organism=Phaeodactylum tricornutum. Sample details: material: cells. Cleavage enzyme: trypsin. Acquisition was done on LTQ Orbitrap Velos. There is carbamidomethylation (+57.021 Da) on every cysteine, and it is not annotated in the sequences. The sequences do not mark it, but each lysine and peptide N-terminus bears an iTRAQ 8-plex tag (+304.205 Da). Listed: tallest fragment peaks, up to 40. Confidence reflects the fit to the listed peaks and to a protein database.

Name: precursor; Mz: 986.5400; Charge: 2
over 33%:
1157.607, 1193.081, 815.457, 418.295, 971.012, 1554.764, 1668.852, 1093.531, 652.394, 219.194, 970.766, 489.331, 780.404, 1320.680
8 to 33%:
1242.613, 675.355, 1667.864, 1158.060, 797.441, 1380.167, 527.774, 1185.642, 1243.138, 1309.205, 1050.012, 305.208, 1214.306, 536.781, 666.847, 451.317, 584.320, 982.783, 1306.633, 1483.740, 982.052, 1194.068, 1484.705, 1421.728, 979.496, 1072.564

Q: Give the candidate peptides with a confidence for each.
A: {"LAYYPEEFFGK": "99%"}

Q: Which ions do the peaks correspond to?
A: 418.295 b1, 451.317 y1, 489.331 b2, 652.394 b3, 797.441 b4-H2O, 815.457 b4, 1157.607 y7, 1320.680 y8, 1483.740 y9, 1554.764 y10

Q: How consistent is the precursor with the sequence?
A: The m/z should be 986.5374 in theory, so the error is +2.6 ppm.

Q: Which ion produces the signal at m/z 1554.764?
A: The ion observed at m/z 1554.764 is y10. It represents the last 10 residues (AYYPEEFFGK), charge 1+.